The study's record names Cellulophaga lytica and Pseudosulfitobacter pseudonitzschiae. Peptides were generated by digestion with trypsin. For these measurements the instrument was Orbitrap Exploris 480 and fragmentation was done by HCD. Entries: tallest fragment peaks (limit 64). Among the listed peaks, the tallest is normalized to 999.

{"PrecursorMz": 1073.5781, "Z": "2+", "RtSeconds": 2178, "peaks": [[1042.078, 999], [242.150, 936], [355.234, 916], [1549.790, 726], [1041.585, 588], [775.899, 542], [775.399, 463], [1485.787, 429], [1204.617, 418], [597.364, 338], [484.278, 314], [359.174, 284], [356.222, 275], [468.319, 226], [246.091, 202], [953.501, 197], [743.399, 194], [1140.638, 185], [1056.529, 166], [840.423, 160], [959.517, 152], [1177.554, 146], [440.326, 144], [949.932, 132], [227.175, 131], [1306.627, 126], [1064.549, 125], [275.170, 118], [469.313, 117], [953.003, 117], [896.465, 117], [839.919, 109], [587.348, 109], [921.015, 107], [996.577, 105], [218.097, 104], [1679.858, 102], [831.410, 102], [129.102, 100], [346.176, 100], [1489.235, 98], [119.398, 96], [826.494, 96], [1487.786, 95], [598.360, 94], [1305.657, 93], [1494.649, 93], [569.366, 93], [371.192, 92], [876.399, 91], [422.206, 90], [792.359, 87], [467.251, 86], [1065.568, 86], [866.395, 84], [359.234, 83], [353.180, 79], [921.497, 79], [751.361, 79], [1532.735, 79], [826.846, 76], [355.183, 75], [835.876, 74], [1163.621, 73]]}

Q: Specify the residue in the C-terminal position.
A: That is lysine (K).

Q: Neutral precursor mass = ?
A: The neutral mass is 2145.142 Da, from (m/z − 1.00728) × 2.

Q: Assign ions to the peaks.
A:
129.102  y1-H2O
242.150  b2
275.170  y3
346.176  int. PFT
355.234  b3
422.206  y4
440.326  a4
468.319  b4
484.278  int. QLLE
569.366  a5
597.364  b5
743.399  y14-CH4SO++
751.361  y7
775.399  y14++
775.899  y14++ isotope
831.410  y15-NH3++
839.919  y15++
840.423  y15++ isotope
866.395  y8
896.465  y16++
953.003  y17++
953.501  y17++ isotope
1204.617  y11
1305.657  y12
1485.787  y14-CH4SO
1549.790  y14

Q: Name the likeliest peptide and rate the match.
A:
1. LQLLEPFTPIKDESLM[+15.9949]GAK, 99%

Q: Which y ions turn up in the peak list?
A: y3, y4, y7, y8, y11, y12, y14, y15, y16 and y17.